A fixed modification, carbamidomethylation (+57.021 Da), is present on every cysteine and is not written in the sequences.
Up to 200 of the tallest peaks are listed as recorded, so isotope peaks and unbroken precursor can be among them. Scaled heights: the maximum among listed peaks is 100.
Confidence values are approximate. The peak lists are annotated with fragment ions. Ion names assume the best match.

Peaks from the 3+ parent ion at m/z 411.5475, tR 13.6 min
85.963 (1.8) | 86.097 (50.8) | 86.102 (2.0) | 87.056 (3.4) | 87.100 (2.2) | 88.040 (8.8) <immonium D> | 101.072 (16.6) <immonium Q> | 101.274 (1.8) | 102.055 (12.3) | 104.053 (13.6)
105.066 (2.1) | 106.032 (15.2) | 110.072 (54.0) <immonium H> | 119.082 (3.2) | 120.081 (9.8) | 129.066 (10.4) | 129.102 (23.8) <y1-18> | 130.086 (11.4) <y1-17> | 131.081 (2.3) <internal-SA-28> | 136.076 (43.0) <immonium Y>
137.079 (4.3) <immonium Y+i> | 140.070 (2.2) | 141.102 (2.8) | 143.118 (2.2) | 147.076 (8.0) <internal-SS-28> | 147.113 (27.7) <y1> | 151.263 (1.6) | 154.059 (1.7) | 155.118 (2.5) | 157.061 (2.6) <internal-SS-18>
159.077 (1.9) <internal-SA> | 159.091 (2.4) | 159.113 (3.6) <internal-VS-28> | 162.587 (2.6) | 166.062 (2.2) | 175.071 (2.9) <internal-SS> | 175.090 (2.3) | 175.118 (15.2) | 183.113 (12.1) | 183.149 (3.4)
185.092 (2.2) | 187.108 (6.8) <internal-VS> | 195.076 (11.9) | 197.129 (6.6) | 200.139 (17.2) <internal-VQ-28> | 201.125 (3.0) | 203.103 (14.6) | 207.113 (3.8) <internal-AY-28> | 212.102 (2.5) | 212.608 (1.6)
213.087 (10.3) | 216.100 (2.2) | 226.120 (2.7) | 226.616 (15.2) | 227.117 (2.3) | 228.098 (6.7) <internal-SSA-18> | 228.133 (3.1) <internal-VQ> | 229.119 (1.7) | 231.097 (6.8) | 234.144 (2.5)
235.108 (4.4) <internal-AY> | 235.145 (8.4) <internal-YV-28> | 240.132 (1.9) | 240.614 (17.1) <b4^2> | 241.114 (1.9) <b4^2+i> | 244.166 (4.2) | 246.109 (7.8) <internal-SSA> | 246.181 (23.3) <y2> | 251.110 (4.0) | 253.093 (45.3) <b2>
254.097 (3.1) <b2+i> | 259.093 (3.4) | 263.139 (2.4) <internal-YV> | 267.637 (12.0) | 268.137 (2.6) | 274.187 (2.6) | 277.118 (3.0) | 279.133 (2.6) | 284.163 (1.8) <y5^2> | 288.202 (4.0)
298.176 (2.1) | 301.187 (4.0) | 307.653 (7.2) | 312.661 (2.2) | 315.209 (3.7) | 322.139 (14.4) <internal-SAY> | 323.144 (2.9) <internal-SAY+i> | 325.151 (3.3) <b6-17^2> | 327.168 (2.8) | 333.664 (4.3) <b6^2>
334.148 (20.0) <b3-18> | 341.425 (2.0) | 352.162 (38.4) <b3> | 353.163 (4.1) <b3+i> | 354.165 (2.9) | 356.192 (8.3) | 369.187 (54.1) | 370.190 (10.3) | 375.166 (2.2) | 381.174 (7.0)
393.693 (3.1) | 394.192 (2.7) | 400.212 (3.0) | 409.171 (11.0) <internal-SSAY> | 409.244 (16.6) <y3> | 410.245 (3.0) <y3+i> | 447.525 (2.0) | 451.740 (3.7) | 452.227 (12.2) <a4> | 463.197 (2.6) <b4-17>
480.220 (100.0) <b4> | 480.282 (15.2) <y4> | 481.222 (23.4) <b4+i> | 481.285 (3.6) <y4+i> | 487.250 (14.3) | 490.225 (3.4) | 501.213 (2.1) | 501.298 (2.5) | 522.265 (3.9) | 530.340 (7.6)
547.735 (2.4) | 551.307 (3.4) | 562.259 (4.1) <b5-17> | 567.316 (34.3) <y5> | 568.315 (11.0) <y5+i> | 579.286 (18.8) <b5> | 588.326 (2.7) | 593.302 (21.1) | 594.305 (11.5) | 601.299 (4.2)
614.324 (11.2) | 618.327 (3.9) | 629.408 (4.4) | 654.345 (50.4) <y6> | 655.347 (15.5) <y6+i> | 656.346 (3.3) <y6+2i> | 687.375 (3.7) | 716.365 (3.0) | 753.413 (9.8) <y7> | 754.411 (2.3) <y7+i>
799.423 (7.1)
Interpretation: HDVQVSSAYVK (very strong)
Calculated mass: 1231.6197 Da
Protein match: Tumor protein D54 (TPD52L2, O43399)
Position in protein: 98-108
Organism: Homo sapiens
Order not fixed by the main ion series: H1-D2

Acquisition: Organism of origin: Homo sapiens. Fragmented using HCD.